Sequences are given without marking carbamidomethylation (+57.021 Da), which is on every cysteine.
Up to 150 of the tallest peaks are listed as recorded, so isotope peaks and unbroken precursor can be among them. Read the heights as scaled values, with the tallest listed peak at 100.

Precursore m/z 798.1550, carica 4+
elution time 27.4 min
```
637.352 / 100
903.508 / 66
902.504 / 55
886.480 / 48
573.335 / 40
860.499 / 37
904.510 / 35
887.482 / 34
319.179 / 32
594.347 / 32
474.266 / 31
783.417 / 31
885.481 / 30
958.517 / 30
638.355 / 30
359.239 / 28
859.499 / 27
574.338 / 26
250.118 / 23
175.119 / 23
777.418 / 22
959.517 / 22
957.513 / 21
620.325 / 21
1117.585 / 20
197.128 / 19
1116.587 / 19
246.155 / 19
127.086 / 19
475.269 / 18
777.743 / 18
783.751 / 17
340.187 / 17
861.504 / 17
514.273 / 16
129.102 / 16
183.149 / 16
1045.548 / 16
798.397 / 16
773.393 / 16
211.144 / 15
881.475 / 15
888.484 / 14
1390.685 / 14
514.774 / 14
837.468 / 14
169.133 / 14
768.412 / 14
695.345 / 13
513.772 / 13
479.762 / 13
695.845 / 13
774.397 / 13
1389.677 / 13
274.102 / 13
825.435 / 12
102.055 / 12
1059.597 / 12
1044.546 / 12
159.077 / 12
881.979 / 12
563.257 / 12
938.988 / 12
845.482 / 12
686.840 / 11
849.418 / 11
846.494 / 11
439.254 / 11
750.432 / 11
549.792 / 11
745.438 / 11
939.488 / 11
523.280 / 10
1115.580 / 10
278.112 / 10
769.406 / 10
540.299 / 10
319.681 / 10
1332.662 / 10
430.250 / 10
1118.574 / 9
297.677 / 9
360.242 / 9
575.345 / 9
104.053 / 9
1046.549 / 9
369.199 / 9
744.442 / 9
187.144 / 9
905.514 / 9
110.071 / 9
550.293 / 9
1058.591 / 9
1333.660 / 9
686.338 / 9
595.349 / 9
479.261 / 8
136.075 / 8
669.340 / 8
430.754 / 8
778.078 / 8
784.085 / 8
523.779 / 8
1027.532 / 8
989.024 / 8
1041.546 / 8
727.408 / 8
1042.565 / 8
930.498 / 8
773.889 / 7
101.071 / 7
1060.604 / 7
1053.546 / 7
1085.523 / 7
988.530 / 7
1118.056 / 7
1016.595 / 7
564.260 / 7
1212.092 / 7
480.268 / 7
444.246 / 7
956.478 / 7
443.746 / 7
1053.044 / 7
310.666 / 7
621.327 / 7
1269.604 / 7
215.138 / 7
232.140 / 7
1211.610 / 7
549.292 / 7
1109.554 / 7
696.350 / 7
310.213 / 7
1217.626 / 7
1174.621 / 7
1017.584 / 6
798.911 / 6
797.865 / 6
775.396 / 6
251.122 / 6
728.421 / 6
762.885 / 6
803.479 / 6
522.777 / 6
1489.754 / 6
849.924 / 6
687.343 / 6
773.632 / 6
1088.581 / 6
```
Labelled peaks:
  101.071 imm. Q
  102.055 imm. E
  104.053 imm. M
  110.071 imm. H
  169.133 a2
  175.119 y1
  197.128 b2
  232.140 y2
  310.213 b3
  310.666 y5-NH3++
  319.179 y5++
  319.681 y5++ 13C
  340.187 internal-PLE
  369.199 y3
  439.254 b4
  474.266 y8-H2O++
  540.299 b5
  620.325 y5-NH3
  621.327 y5-NH3 13C
  637.352 y5
  638.355 y5 13C
  669.340 internal-PLETLD
  750.432 y6
  768.412 b7
  825.435 b8
  837.468 y7
  849.418 b15++
  849.924 b15++ 13C
  881.475 y16++
  881.979 y16++ 13C
  938.988 y17++
  939.488 y17++ 13C
  956.478 b9
  988.530 y18++
  989.024 y18++ 13C
  1053.044 y19++
  1053.546 y19++ 13C
  1085.523 b10
Best hit: VPLETLDGMEEVDIRPGTQSGQSIPK(carb)HGR [0.90]
Modified residues: carbamylation on K26
Elemental formula: C134H221N41O47S
Precursor error: +0.8 ppm
Protein: Chaperone protein DnaJ 2 (dnaJ2, Q9RDD7)
Protein's organism: Streptomyces coelicolor
Residues the ladder does not order: V1-P2, L6-D7, I14-R15, P16-Q22, P25-K26

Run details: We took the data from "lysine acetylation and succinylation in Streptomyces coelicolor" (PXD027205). Species sampled: Streptomyces coelicolor. The sample: strain: M145; material: mycelium cells; medium: TSB with 50 mM glucose; time: log phase, 2 days. Cleaved with trypsin. Recorded with HCD fragmentation (instrument: Q Exactive HF-X).